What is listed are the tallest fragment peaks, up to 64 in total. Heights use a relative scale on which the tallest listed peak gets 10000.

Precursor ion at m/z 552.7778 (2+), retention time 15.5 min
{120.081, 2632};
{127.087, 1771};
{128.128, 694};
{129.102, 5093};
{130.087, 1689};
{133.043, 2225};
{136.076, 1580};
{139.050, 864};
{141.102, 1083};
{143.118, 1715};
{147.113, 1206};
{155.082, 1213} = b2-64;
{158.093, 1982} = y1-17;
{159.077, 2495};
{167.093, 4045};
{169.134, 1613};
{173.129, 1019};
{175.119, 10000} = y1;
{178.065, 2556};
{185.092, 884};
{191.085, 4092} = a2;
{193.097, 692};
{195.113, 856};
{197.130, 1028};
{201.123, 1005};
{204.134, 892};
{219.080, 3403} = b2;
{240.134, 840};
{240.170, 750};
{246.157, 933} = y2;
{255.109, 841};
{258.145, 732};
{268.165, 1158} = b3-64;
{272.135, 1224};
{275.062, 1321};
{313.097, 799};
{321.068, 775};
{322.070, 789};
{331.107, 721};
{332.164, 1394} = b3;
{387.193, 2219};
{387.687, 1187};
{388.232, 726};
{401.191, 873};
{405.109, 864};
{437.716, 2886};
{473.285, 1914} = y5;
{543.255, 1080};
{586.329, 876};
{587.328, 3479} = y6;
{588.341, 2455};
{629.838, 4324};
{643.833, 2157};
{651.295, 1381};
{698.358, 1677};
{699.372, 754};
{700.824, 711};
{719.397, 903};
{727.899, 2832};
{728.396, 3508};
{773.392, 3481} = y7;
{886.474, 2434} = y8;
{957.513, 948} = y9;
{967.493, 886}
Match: M[Oxidation]ALE[Carbamidomethyl]NGGLAR (confidence 90%)
Formula: C44H77N15O16S
Monoisotopic mass: 1103.5393 Da
Error: +1.5 ppm
Explained intensity: 32%
Backbone bonds with an ion: 7 of 9
Source protein: Inter-alpha-trypsin inhibitor heavy chain H4 (ITIH4, Q3T052)
Species: Bos taurus

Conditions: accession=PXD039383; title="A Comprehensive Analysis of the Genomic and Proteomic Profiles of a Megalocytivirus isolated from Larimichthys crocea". Species of origin: Megalocytivirus sp. Conditions of this sample: strain: FD201807; material: supernatant of virus-infected cells; genome: OQ475017. Proteolytic enzyme: trypsin. Fragmentation: HCD; instrument: Q Exactive HF.